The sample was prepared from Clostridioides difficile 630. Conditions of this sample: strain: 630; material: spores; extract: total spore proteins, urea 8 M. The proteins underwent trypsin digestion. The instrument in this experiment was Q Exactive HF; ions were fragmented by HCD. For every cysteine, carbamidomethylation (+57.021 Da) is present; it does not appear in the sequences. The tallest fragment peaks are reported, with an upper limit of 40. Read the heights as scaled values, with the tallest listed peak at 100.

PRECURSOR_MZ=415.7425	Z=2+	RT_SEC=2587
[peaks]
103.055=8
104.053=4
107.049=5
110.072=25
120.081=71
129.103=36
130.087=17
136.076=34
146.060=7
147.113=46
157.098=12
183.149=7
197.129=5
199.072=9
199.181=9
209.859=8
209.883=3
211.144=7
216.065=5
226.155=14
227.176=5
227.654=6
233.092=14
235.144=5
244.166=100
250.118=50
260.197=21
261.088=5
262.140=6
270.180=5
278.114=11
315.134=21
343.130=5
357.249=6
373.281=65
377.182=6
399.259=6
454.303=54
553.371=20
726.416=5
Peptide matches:
#1 NYVPLPK [secure]
Calculated monoisotopic mass: 829.4698 Da
Precursor mass error: +0.8 ppm
Cleavages seen: 5 of 6
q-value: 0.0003
From protein: Phenylalanine--tRNA ligase beta subunit (pheT, Q189P6)
Location: 697-703
Measured neutral mass: 829.470 Da
Order not fixed by the main ion series: N1-Y2
Annotation: y1-H2O+ at 129.10, y1-NH3+ at 130.09, Y immonium at 136.08, y1+ at 147.11, int. PL-CO at 183.15, int. VP at 197.13, int. PL at 211.14, y2-H2O+ at 226.16, y4++ at 227.65, y2+ at 244.17, a2+ at 250.12, b2-NH3+ at 261.09, b2+ at 278.11, y3+ at 357.25, b3+ at 377.18, y4+ at 454.30, y5+ at 553.37